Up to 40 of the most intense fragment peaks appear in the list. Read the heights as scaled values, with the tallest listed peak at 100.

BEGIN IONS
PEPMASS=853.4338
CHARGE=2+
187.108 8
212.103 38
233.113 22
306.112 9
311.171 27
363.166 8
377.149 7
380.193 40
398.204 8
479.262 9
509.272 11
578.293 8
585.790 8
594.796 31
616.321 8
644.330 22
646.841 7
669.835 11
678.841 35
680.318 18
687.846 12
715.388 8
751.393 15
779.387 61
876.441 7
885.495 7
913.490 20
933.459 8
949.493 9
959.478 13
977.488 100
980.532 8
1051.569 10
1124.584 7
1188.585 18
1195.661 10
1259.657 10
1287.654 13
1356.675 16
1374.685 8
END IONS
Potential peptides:
1. TGM(+15.99)AFRVPTPNVSVVD	secure, 99%
PTMs: oxidation on M3 | Elemental formula: C74H120N20O24S | Error: +1.5 ppm | Share of listed intensity explained: 82% | Bond coverage: 10 of 15 | Observed mass: 1704.853 Da | Order not fixed by the main ion series: T1-M3, F5-R6, P10-N11, V15-D16
Peaks accounted for:
internal VS: 187.11
internal PN: 212.10
y2+: 233.11
b3+: 306.11
internal PNV: 311.17
b4+: 377.15
internal PNVS: 398.20
internal PTPNV: 509.27
b11-H2O++: 585.79
b11++: 594.80
b6-CH4SO+: 616.32
b12++: 644.33
b13-H2O++: 678.84
b6+: 680.32
b13++: 687.85
b7-CH4SO+: 715.39
a7+: 751.39
b7+: 779.39
b8+: 876.44
b9-CH4SO+: 913.49
a9+: 949.49
b9-H2O+: 959.48
b9+: 977.49
b11-CH4SO+: 1124.58
b11+: 1188.59
a12+: 1259.66
b12+: 1287.65
b13-H2O+: 1356.68
b13+: 1374.69

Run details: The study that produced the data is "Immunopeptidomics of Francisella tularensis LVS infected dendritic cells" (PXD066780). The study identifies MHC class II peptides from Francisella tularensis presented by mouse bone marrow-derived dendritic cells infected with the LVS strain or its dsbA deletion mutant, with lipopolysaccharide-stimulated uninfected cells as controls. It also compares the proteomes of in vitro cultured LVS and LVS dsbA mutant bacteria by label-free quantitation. Note that the peptides were measured with no protease digestion. Analysis was carried out on Q Exactive.